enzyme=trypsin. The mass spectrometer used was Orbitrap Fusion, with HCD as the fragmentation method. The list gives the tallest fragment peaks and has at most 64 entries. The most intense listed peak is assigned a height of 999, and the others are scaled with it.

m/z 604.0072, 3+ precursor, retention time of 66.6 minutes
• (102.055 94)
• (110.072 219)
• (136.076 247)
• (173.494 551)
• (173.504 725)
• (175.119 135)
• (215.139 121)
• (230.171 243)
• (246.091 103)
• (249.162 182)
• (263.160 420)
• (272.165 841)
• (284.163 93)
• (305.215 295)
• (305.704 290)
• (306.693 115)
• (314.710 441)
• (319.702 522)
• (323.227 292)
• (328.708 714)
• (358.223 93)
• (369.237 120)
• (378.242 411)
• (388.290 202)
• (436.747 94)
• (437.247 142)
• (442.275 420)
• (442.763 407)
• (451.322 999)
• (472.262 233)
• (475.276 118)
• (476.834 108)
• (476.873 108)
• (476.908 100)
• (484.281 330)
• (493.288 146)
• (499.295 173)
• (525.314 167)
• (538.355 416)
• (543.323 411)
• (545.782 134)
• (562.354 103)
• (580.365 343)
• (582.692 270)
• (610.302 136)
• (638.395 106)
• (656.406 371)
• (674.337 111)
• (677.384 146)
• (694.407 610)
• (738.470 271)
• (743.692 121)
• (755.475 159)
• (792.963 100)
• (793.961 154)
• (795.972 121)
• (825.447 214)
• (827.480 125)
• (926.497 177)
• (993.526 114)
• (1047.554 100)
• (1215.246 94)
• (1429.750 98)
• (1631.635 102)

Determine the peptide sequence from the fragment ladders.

For precursor m/z 604.0072 and charge 3+: neutral mass 1809.000 Da.

Reading from the C-terminal end, the y series starts at water plus a proton (19.018):
y1 451.322: +432.304 = K(+304.21)
y2 580.365: +129.043 = E
y3 694.407: +114.042 = N
y4 825.447: +131.040 = M
y5 926.497: +101.050 = T
Taking the last y ion from MH+ leaves 883.51 = a gap that this step does not resolve

Stepping through the b ions from the N-terminus, beginning from a proton (1.007):
b1 442.275: +441.268 = H with the terminal +304.21
b2 543.323: +101.048 = T
b3 656.406: +113.083 = L/I
b4 755.475: +99.069 = V

b 755.475 plus y 926.497 differs from the neutral mass plus two protons by 129.04 = E

Assigned peptide (+304.21)-HTLVETMNEK(+304.21), theoretical mass 1808.995 Da. Note that the steps do not separate L from I.

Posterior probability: 99%
Marked peaks:
451.322: y1
272.165: b2 2+
328.708: b3 2+
694.407: y3
319.702: b3-H2O 2+
442.275: b1
263.160: b2-H2O 2+
378.242: b4 2+
543.323: b2
442.763: b5 2+
656.406: b3
580.365: y2
484.281: b6-H2O 2+
305.215: intact tag
110.072: imm(H)
825.447: y4
926.497: y5
525.314: b2-H2O
755.475: b4
677.384: y3-NH3
493.288: b6 2+
215.139: int(TL)
369.237: b4-H2O 2+
638.395: b3-H2O
562.354: y2-H2O
246.091: int(MN)
102.055: imm(E)